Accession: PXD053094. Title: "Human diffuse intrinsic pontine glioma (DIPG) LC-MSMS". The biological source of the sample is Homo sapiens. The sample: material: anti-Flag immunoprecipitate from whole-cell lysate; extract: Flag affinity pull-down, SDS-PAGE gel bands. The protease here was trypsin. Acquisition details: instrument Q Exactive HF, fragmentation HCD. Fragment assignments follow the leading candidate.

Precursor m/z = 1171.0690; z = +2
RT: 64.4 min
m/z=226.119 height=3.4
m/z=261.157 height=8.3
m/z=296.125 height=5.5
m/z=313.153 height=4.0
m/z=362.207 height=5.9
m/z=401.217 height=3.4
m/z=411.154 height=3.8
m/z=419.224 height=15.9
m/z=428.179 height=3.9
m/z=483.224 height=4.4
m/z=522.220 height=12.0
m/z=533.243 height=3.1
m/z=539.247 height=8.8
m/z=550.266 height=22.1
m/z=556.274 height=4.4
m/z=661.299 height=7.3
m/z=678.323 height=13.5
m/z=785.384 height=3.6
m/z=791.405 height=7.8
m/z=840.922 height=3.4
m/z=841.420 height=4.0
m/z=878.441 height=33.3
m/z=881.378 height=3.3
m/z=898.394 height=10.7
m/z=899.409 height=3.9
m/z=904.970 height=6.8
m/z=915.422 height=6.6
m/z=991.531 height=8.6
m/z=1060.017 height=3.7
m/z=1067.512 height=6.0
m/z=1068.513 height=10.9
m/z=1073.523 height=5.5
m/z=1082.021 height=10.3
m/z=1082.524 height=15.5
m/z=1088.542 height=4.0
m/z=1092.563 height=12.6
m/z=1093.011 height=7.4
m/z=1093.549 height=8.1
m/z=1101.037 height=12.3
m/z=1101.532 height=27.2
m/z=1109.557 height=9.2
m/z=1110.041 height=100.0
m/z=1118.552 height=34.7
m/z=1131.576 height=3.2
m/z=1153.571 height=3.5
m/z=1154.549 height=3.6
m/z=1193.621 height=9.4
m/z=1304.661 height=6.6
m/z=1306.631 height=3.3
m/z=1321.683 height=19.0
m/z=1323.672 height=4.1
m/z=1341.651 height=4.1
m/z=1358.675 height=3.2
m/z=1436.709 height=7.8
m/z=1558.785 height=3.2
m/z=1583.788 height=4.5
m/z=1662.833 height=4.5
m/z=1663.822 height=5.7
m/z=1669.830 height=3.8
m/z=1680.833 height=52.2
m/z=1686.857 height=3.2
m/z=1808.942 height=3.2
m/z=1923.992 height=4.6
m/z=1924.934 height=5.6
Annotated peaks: y2 +NK (261.157); y3 +T (362.207); y4 +G (419.224); y5 +M (550.266); y6 +Q (678.323); y7 +L (791.405); y8 +S (878.441); y9 +I (991.531); y10 +T (1092.563); y11 +T (1193.621); y12 +Q (1321.683); y13 +D (1436.709); y14 +F (1583.788); y15 +P (1680.833); y15++ (840.922); y16 +K (1808.942); y16++ (904.970); b5 (661.299); b14 (1663.822); y4-H2O (401.217); y5-NH3 (533.243); y12-NH3 (1304.661); y15-H2O (1662.833); y19-NH3++ (1068.513); y15++ M+1 (841.420)
Candidate sequences:
- [Carbamidomethyl]-MQTDKPFDQTTISLQMGTNK | 65%
- M[Carbamidomethyl]QTDKPFDQTTISLQMGTNK | 5%